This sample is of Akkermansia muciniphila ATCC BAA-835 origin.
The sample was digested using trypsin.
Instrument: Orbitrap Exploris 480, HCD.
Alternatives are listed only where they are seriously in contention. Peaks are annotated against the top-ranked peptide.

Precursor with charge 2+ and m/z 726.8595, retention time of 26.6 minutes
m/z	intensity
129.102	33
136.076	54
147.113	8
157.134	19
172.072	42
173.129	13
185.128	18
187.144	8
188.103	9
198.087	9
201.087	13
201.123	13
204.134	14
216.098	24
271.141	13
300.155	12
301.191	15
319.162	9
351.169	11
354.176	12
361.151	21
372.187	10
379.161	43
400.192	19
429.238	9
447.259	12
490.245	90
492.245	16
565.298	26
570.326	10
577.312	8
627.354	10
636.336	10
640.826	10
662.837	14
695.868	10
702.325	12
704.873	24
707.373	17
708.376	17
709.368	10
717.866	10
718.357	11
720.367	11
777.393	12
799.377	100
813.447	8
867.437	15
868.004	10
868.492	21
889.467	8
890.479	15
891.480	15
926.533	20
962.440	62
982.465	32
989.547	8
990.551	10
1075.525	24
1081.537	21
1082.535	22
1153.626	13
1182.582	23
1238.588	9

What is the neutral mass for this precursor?
Using (m/z − 1.00728) × 2, the mass is 1451.704 Da.

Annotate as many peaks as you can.
y1 147.113; y2 204.134; y3 319.162; y4 447.259; y6 720.367; y7 867.437; y8 982.465; y9 1081.537; y10 1182.582; b2 172.072; b3 271.141; b4 372.187; y1-18 129.102; b4-18 354.176; y9+i 1082.535

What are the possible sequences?
GNVTVDFSWKDGK
Conf.: confident
Likely also present: NTYIYPPDPSMR, 2+, precursor 727.34. Ions: b2 216.098; b3 379.161; y4 490.245; b4 492.245; y6 702.325; y7 799.377; y8 962.440; y9 1075.525; y10 1238.588